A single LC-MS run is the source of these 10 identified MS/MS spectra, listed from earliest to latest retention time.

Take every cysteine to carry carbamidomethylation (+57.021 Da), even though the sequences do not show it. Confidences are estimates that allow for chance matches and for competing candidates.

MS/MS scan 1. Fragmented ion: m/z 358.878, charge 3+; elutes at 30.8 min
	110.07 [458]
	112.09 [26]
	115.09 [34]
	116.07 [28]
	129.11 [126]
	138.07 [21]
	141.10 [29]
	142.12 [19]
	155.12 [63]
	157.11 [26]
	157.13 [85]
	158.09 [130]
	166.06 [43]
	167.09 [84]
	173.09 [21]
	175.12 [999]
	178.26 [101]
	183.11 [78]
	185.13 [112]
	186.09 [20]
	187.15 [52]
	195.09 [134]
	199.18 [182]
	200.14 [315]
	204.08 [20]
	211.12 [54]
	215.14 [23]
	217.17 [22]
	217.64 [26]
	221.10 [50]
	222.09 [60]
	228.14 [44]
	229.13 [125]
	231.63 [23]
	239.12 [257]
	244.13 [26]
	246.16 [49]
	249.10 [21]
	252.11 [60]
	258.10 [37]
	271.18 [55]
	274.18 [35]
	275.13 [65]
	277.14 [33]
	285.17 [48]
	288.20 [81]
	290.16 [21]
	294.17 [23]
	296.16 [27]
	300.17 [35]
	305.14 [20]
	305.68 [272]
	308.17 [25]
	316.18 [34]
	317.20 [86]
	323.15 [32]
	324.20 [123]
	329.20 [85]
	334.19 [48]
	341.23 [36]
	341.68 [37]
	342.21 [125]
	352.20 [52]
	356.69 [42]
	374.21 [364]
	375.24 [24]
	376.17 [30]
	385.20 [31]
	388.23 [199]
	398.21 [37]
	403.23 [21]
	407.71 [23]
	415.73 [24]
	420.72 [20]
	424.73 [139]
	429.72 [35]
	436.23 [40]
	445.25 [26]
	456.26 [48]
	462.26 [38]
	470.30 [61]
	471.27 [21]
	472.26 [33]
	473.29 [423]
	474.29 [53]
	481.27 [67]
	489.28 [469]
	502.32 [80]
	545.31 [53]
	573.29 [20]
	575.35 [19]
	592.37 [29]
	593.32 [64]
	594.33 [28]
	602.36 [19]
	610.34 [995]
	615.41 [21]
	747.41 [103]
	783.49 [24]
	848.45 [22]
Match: ILTHHNALR
Certainty: confident, 99%
Could also be: none
Peak labels: 175.12 [y_1], 288.20 [y_2], 473.29 [y_4], 610.34 [y_5], 305.68 [y_5²⁺], 747.41 [y_6], 374.21 [y_6²⁺], 848.45 [y_7], 424.73 [y_7²⁺], 481.27 [y_8²⁺], 157.11 [y_1-H2O], 158.09 [y_1-NH3], 271.18 [y_2-NH3], 341.23 [y_3-H2O], 342.21 [y_3-NH3], 456.26 [y_4-NH3], 593.32 [y_5-NH3], 415.73 [y_7-H2O²⁺], 472.26 [y_8-H2O²⁺], 199.18 [a_2], 157.13 [int AL-CO], 185.13 [int AL], 186.09 [int NA], 187.15 [int LT-CO], 211.12 [int TH-CO], 215.14 [int LT], 221.10 [int TH-H2O], 239.12 [int TH], 252.11 [int HN], 275.13 [int HH], 323.15 [int HNA], 334.19 [int LTH-H2O], 352.20 [int LTH], 376.17 [int THH], 436.23 [int HNAL], 110.07 [imm H], 112.09 [imm R-NH3]

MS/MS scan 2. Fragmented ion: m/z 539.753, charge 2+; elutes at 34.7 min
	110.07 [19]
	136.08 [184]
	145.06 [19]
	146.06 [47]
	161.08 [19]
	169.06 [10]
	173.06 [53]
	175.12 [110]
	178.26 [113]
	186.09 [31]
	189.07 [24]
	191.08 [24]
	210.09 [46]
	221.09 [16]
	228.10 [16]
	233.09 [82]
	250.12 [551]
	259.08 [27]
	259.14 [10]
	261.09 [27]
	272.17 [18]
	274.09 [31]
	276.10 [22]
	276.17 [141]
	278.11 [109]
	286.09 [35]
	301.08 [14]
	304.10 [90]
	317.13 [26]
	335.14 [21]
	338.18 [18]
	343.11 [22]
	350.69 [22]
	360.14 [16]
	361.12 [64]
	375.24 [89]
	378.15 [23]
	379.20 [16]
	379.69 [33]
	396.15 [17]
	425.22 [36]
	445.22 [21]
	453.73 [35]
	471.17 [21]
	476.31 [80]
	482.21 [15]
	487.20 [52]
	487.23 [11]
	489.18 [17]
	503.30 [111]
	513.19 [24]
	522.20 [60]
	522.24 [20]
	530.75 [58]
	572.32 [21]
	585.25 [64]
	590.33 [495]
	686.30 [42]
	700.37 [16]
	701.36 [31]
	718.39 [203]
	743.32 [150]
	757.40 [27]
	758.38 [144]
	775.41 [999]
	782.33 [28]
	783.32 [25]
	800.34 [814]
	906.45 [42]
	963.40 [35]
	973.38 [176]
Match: DGMGQSQVTR
Certainty: confident, 99%
Could also be: none
Peak labels: 175.12 [y_1], 276.17 [y_2], 375.24 [y_3], 503.30 [y_4], 590.33 [y_5], 718.39 [y_6], 775.41 [y_7], 906.45 [y_8], 453.73 [y_8²⁺], 173.06 [b_2], 304.10 [b_3], 361.12 [b_4], 489.18 [b_5], 259.14 [y_2-NH3], 572.32 [y_5-H2O], 700.37 [y_6-H2O], 701.36 [y_6-NH3], 350.69 [y_6-H2O²⁺], 757.40 [y_7-H2O], 758.38 [y_7-NH3], 379.20 [y_7-H2O²⁺], 379.69 [y_7-NH3²⁺], 445.22 [y_8-NH3²⁺], 286.09 [b_3-H2O], 343.11 [b_4-H2O], 471.17 [b_5-H2O], 145.06 [a_2], 276.10 [a_3], 530.75 [prec-H2O²⁺], 161.08 [int GM-CO], 186.09 [int GQ], 189.07 [int GM], 317.13 [int MGQ]
Looks chimeric with: NYGGTCSYR, 2+, precursor 539.23. Ions: 278.11 [b_2], 335.14 [b_3], 338.18 [y_2], 425.22 [y_3], 585.25 [y_4], 686.30 [y_5], 743.32 [y_6], 800.34 [y_7], 963.40 [y_8]

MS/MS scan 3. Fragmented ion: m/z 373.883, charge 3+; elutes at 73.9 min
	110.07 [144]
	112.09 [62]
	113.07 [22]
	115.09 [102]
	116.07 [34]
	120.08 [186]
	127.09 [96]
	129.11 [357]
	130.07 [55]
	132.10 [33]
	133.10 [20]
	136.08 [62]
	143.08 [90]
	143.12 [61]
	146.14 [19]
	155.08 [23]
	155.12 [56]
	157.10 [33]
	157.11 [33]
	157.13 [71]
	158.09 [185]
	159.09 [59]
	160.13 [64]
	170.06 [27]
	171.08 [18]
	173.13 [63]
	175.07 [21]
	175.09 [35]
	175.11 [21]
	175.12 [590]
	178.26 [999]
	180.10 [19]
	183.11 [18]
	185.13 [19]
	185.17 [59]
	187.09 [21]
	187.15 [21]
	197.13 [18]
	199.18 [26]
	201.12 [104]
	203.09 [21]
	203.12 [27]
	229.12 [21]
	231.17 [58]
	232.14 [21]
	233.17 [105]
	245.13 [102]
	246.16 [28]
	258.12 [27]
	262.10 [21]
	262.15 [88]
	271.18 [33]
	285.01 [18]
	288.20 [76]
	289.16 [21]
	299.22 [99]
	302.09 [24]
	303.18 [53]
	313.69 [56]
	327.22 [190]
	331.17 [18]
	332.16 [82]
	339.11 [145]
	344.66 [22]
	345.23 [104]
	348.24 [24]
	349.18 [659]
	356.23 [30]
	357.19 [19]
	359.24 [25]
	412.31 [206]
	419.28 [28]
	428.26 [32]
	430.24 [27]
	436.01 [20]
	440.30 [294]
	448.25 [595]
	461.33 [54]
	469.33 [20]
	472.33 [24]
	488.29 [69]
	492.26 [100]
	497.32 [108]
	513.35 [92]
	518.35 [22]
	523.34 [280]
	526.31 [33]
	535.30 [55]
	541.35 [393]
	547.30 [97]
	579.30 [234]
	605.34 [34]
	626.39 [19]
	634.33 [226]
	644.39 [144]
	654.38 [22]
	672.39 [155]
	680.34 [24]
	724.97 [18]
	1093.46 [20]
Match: RGLLTMVSSR
Certainty: confident, 99%
Could also be: none
Peak labels: 175.12 [y_1], 262.15 [y_2], 349.18 [y_3], 448.25 [y_4], 579.30 [y_5], 680.34 [y_6], 327.22 [b_3], 440.30 [b_4], 541.35 [b_5], 271.18 [b_5²⁺], 672.39 [b_6], 157.11 [y_1-H2O], 158.09 [y_1-NH3], 245.13 [y_2-NH3], 331.17 [y_3-H2O], 332.16 [y_3-NH3], 430.24 [y_4-H2O], 523.34 [b_5-H2O], 654.38 [b_6-H2O], 299.22 [a_3], 412.31 [a_4], 513.35 [a_5], 644.39 [a_6], 175.07 [int SS], 112.09 [imm R-NH3]

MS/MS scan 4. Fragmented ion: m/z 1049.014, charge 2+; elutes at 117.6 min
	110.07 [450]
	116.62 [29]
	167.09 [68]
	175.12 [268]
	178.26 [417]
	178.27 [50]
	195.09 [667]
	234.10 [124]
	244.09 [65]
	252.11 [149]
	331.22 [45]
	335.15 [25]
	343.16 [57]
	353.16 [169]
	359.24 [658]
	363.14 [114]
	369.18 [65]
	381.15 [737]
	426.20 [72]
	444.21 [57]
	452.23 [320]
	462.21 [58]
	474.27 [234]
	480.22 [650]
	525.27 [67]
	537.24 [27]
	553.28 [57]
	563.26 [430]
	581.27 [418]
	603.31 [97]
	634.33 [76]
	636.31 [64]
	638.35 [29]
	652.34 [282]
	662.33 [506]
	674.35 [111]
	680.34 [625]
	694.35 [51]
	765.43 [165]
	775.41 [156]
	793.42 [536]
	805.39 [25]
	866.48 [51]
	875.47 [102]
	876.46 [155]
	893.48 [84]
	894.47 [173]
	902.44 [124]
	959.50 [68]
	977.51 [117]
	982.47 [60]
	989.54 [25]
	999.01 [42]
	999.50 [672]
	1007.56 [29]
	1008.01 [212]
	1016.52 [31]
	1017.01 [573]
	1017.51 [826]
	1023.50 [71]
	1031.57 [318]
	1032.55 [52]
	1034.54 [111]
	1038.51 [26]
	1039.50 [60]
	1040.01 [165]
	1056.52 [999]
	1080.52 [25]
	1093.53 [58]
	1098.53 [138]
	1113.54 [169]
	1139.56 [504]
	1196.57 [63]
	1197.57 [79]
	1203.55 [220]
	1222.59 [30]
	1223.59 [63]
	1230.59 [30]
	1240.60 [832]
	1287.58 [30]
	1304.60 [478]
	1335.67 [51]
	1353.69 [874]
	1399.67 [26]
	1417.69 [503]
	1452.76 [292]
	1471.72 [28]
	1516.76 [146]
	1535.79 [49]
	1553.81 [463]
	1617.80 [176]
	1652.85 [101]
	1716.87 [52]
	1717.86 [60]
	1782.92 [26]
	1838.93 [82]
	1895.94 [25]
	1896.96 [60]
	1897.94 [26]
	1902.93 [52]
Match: HGGEVTVLTM[+15.9949]GPPMAEDALR
Certainty: confident, 99%
Could also be: none
Peak labels: 175.12 [y_1], 359.24 [y_3], 474.27 [y_4], 603.31 [y_5], 674.35 [y_6], 805.39 [y_7], 902.44 [y_8], 999.50 [y_9], 1056.52 [y_10], 1203.55 [y_11], 1304.60 [y_12], 1417.69 [y_13], 1516.76 [y_14], 1617.80 [y_15], 1716.87 [y_16], 1902.93 [y_18], 195.09 [b_2], 252.11 [b_3], 381.15 [b_4], 480.22 [b_5], 581.27 [b_6], 680.34 [b_7], 793.42 [b_8], 894.47 [b_9], 1098.53 [b_11], 982.47 [y_9-NH3], 1038.51 [y_10-H2O], 1039.50 [y_10-NH3], 1139.56 [y_11-CH4SO], 1240.60 [y_12-CH4SO], 1287.58 [y_12-NH3], 1353.69 [y_13-CH4SO], 1399.67 [y_13-H2O], 1452.76 [y_14-CH4SO], 1553.81 [y_15-CH4SO], 1838.93 [y_18-CH4SO], 234.10 [b_3-H2O], 363.14 [b_4-H2O], 462.21 [b_5-H2O], 563.26 [b_6-H2O], 662.33 [b_7-H2O], 775.41 [b_8-H2O], 876.46 [b_9-H2O], 977.51 [b_10-CH4SO], 1023.50 [b_10-H2O], 1034.54 [b_11-CH4SO], 1080.52 [b_11-H2O], 167.09 [a_2], 353.16 [a_4], 452.23 [a_5], 553.28 [a_6], 652.34 [a_7], 765.43 [a_8], 866.48 [a_9], 1017.01 [prec-CH4SO²⁺], 1040.01 [prec-H2O²⁺], 244.09 [int GGE], 343.16 [int GGEV], 110.07 [imm H], 1017.51 [prec-CH4SO²⁺ 13C], 1717.86 [y_16 13C]

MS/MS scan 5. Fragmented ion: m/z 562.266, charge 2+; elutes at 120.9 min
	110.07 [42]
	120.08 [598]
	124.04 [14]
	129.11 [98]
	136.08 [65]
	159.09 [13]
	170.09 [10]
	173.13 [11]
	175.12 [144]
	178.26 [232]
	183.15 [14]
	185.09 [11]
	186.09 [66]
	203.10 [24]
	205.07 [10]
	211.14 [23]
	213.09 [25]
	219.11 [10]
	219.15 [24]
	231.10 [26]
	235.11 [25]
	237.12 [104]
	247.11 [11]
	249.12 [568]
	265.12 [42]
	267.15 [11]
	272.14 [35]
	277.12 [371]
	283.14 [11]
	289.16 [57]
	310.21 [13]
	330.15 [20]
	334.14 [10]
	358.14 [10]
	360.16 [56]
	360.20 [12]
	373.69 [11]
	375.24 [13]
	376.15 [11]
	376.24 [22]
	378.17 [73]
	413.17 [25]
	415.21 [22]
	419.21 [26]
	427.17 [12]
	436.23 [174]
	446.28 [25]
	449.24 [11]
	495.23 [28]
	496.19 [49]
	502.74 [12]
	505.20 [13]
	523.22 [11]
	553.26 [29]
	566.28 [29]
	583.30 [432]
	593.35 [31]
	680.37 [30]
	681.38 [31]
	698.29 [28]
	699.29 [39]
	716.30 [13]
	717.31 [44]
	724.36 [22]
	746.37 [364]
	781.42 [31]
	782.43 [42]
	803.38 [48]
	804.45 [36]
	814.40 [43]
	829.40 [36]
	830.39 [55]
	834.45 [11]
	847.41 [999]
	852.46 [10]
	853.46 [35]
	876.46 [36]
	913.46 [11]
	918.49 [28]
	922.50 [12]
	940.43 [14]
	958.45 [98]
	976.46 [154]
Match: FETYFFNR
Certainty: confident, 99%
Could also be: none
Peak labels: 175.12 [y_1], 289.16 [y_2], 436.23 [y_3], 583.30 [y_4], 746.37 [y_5], 373.69 [y_5²⁺], 847.41 [y_6], 976.46 [y_7], 277.12 [b_2], 378.17 [b_3], 272.14 [y_2-NH3], 419.21 [y_3-NH3], 566.28 [y_4-NH3], 829.40 [y_6-H2O], 830.39 [y_6-NH3], 415.21 [y_6-H2O²⁺], 958.45 [y_7-H2O], 360.16 [b_3-H2O], 523.22 [b_4-H2O], 249.12 [a_2], 553.26 [prec-H2O²⁺], 203.10 [int ET-CO], 213.09 [int ET-H2O], 231.10 [int ET], 237.12 [int TY-CO], 247.11 [int TY-H2O], 265.12 [int TY], 120.08 [imm F], 136.08 [imm Y]
Looks chimeric with: HFAGSDTLATSFALSR, 3+, precursor 560.95. Ions: 375.24 [y_3], 446.28 [y_4], 593.35 [y_5], 680.37 [y_6], 716.30 [b_7], 781.42 [y_7], 852.46 [y_8]

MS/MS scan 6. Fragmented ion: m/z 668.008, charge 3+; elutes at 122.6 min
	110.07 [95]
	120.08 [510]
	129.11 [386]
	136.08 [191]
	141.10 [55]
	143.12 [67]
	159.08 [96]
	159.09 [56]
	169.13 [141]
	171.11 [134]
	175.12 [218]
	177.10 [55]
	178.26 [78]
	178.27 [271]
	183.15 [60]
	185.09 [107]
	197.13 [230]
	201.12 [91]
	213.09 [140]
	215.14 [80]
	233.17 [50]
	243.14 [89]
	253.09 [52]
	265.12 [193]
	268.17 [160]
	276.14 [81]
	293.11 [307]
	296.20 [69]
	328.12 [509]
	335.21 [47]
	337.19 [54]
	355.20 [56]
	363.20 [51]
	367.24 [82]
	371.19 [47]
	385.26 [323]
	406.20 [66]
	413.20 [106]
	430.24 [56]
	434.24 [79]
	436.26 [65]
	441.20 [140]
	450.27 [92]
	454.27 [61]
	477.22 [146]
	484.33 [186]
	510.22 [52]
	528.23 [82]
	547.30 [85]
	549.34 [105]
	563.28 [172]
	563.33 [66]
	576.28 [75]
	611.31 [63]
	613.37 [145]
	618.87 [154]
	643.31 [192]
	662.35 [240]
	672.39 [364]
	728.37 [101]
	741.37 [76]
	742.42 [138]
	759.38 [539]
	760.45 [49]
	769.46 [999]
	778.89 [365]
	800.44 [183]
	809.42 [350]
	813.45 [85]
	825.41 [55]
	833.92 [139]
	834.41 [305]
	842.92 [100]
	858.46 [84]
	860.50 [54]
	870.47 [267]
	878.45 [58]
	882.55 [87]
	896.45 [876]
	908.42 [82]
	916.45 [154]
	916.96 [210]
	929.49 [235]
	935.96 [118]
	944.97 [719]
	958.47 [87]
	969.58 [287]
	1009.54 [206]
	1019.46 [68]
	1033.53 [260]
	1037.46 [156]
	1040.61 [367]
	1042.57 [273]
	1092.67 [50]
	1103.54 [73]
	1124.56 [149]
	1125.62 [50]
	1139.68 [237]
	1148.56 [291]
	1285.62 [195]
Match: IGFQTGLHDYGAEEVPLR
Certainty: confident, 99%
Could also be: none
Peak labels: 175.12 [y_1], 385.26 [y_3], 484.33 [y_4], 613.37 [y_5], 742.42 [y_6], 813.45 [y_7], 870.47 [y_8], 1033.53 [y_9], 1148.56 [y_10], 1285.62 [y_11], 643.31 [y_11²⁺], 728.37 [y_13²⁺], 778.89 [y_14²⁺], 842.92 [y_15²⁺], 916.45 [y_16²⁺], 611.31 [y_16³⁺], 944.97 [y_17²⁺], 171.11 [b_2], 363.20 [y_6-NH3²⁺], 833.92 [y_15-H2O²⁺], 834.41 [y_15-NH3²⁺], 935.96 [y_17-H2O²⁺], 143.12 [a_2], 110.07 [imm H], 120.08 [imm F], 136.08 [imm Y], 916.96 [y_16²⁺ 13C]
Looks chimeric with: DPDLSFVEATSR, 2+, precursor 668.82. Ions: 213.09 [b_2], 328.12 [b_3], 434.24 [y_4], 441.20 [b_4], 528.23 [b_5], 563.28 [y_5], 662.35 [y_6], 809.42 [y_7], 896.45 [y_8], 1009.54 [y_9], 1124.56 [y_10]

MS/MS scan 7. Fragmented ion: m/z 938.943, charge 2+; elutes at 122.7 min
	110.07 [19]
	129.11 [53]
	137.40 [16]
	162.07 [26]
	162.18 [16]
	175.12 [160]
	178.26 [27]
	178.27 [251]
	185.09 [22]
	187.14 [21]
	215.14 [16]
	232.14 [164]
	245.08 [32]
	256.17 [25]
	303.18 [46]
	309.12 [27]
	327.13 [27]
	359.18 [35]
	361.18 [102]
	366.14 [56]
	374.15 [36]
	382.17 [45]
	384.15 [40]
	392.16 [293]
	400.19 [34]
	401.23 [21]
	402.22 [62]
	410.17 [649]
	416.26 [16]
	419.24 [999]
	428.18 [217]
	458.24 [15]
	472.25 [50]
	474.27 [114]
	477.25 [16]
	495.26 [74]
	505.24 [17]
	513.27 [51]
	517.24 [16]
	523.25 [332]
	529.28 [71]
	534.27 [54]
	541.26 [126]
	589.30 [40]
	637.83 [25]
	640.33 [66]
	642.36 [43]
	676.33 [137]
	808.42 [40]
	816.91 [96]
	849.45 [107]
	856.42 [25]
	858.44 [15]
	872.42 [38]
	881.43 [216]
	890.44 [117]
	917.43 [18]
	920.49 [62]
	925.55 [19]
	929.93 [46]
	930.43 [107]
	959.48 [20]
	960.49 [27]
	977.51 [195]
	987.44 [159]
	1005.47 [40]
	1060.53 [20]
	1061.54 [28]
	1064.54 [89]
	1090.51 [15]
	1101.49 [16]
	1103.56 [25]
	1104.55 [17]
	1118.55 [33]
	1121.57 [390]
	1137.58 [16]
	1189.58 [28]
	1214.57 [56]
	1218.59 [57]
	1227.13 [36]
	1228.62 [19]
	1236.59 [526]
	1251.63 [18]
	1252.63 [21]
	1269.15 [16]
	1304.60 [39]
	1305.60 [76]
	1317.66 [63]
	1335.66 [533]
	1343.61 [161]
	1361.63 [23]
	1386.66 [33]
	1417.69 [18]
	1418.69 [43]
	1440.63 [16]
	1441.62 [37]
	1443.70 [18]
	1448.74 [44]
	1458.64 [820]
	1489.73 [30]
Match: DEATGERLDNLEDPFR
Certainty: confident, 99%
Could also be: none
Peak labels: 175.12 [y_1], 419.24 [y_3], 534.27 [y_4], 890.44 [y_7], 1005.47 [y_8], 1118.55 [y_9], 637.83 [y_10²⁺], 816.91 [y_14²⁺], 881.43 [y_15²⁺], 245.08 [b_2], 872.42 [b_8], 987.44 [b_9], 1101.49 [b_10], 1214.57 [b_11], 1343.61 [b_12], 1458.64 [b_13], 401.23 [y_3-H2O], 402.22 [y_3-NH3], 517.24 [y_4-NH3], 1386.66 [y_11-NH3], 1443.70 [y_12-NH3], 1440.63 [b_13-H2O], 1441.62 [b_13-NH3], 929.93 [prec-H2O²⁺], 930.43 [prec-NH3²⁺]

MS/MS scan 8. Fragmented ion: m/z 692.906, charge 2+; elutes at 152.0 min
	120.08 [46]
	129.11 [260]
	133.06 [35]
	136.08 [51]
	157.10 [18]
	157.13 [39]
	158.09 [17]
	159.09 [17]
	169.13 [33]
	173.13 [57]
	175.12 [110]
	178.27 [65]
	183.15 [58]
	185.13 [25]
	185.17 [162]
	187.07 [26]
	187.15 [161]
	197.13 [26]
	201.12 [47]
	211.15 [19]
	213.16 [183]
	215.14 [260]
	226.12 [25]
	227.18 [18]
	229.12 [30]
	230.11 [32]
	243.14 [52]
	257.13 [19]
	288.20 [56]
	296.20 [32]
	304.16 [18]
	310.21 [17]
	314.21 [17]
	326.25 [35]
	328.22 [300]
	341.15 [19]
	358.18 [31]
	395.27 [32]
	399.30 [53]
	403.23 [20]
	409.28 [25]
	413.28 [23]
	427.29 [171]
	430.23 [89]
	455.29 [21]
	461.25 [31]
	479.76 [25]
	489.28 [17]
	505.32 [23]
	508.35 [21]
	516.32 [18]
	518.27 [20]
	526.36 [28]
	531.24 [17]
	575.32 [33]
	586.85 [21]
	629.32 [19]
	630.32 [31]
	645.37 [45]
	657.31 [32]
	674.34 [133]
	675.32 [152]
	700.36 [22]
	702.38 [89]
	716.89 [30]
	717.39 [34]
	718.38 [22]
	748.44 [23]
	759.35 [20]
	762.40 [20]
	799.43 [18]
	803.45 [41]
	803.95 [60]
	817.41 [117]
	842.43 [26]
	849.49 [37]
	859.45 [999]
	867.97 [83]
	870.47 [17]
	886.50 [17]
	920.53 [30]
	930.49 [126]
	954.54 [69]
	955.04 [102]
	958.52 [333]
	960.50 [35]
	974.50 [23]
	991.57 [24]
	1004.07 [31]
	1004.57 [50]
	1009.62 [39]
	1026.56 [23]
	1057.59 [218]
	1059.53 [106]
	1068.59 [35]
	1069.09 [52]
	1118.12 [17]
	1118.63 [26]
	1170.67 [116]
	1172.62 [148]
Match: TLLVVPCLISNR
Certainty: confident, 99%
Could also be: none
Peak labels: 175.12 [y_1], 489.28 [y_4], 859.45 [y_7], 430.23 [y_7²⁺], 958.52 [y_8], 479.76 [y_8²⁺], 1057.59 [y_9], 1170.67 [y_10], 215.14 [b_2], 328.22 [b_3], 427.29 [b_4], 526.36 [b_5], 1009.62 [b_9], 158.09 [y_1-NH3], 842.43 [y_7-NH3], 197.13 [b_2-H2O], 310.21 [b_3-H2O], 409.28 [b_4-H2O], 508.35 [b_5-H2O], 187.15 [a_2], 399.30 [a_4], 173.13 [int IS-CO], 201.12 [int IS], 227.18 [int LL], 296.20 [int VVP], 314.21 [int LIS]
Looks chimeric with: LVLELDGEIVER, 2+, precursor 692.89. Ions: 213.16 [b_2], 304.16 [y_2], 326.25 [b_3], 403.23 [y_3], 455.29 [b_4], 516.32 [y_4], 702.38 [y_6], 817.41 [y_7], 930.49 [y_8], 1059.53 [y_9], 1172.62 [y_10]

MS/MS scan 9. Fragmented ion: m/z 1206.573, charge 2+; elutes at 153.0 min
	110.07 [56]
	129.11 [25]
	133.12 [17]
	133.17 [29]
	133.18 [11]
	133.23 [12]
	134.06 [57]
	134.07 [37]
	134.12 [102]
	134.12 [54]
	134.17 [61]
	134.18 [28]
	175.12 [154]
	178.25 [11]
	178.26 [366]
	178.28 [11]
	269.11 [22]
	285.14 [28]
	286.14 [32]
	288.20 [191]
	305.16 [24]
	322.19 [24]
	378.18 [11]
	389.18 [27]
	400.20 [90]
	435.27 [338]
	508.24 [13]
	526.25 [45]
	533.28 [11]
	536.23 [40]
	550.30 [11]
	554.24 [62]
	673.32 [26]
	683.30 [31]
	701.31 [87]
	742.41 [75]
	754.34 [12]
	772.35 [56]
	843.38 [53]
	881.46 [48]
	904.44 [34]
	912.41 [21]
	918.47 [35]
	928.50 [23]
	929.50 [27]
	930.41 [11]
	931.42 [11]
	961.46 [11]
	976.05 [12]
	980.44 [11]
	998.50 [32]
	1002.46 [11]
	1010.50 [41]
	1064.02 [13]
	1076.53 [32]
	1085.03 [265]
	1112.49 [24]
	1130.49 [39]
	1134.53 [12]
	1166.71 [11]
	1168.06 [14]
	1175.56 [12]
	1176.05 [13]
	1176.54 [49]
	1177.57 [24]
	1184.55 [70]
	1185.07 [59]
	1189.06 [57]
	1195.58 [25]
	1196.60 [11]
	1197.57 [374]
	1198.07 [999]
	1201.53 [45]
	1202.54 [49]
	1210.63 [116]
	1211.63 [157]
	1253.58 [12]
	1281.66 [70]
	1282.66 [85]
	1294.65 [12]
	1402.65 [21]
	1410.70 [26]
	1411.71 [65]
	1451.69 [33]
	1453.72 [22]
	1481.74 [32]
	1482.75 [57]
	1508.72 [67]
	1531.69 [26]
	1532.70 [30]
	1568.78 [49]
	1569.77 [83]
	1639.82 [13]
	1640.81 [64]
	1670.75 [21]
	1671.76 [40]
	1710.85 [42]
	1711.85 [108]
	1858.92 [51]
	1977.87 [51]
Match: QDRPMLYGPTNEEMVTDIFR
Certainty: confident, 99%
Could also be: none
Peak labels: 175.12 [y_1], 322.19 [y_2], 435.27 [y_3], 550.30 [y_4], 881.46 [y_7], 1010.50 [y_8], 1253.58 [y_10], 1451.69 [y_12], 1508.72 [y_13], 1671.76 [y_14], 1085.03 [y_18²⁺], 400.20 [b_3], 904.44 [b_7], 961.46 [b_8], 1402.65 [b_12], 1531.69 [b_13], 1977.87 [b_17], 305.16 [y_2-NH3], 533.28 [y_4-NH3], 1076.53 [y_18-NH3²⁺], 980.44 [b_17-H2O²⁺], 1197.57 [prec-H2O²⁺], 1198.07 [prec-NH3²⁺], 1532.70 [b_13 13C]

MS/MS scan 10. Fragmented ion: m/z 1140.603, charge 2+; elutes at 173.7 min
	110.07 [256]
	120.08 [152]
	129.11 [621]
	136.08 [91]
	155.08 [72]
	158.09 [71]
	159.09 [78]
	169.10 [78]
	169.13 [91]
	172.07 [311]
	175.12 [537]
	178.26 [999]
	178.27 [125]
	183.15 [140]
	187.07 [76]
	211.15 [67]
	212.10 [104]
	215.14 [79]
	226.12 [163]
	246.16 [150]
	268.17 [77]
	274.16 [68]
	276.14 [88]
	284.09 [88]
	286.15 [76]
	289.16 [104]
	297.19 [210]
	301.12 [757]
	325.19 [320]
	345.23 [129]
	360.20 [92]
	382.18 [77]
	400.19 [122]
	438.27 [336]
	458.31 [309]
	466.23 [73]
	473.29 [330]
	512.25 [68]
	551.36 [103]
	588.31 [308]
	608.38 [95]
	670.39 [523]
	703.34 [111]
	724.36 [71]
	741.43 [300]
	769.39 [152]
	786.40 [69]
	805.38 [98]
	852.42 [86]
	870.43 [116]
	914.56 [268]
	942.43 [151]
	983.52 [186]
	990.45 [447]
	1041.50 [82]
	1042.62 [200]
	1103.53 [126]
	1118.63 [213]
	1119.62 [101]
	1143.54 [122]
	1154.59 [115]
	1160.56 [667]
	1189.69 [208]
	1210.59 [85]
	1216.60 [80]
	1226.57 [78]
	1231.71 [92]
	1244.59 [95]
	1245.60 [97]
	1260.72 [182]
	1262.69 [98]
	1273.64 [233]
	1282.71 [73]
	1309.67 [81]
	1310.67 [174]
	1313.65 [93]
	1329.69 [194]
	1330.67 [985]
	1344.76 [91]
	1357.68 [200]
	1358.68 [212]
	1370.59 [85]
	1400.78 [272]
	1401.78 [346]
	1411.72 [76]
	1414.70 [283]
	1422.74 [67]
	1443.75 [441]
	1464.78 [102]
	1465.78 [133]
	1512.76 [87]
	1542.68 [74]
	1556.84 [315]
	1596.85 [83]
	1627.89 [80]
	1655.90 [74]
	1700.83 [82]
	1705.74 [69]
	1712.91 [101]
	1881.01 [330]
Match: NGEVPAGVLLGLGIGTEDDIANR
Certainty: confident, 99%
Could also be: none
Peak labels: 175.12 [y_1], 289.16 [y_2], 360.20 [y_3], 473.29 [y_4], 588.31 [y_5], 703.34 [y_6], 990.45 [y_9], 1103.53 [y_10], 1160.56 [y_11], 1273.64 [y_12], 1330.67 [y_13], 1443.75 [y_14], 1556.84 [y_15], 1655.90 [y_16], 1712.91 [y_17], 1881.01 [y_19], 172.07 [b_2], 301.12 [b_3], 400.19 [b_4], 724.36 [b_8], 158.09 [y_1-NH3], 1143.54 [y_11-NH3], 1313.65 [y_13-NH3], 284.09 [b_3-NH3], 382.18 [b_4-H2O], 226.12 [int PAG], 268.17 [int VPA], 325.19 [int VPAG], 438.27 [int PAGVL], 551.36 [int PAGVLL]

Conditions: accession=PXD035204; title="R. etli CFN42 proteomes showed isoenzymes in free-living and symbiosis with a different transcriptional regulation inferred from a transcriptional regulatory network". The sample was prepared from Rhizobium etli CFN 42. Comparative proteomics of Rhizobium etli CFN42 grown free-living for 6 h in ammonium-succinate minimal medium versus bacteroids isolated from Phaseolus vulgaris nodules at 18 days post-inoculation. Protein profiles were used to identify condition-specific isoenzymes and to infer transcriptional regulatory networks for each state. Recorded for this sample: strain: CFN42; material: bacteroids from root nodules; setting: symbiosis with Phaseolus vulgaris; time: 18 days post-inoculation. The proteins underwent trypsin digestion. Acquisition: HCD on LTQ.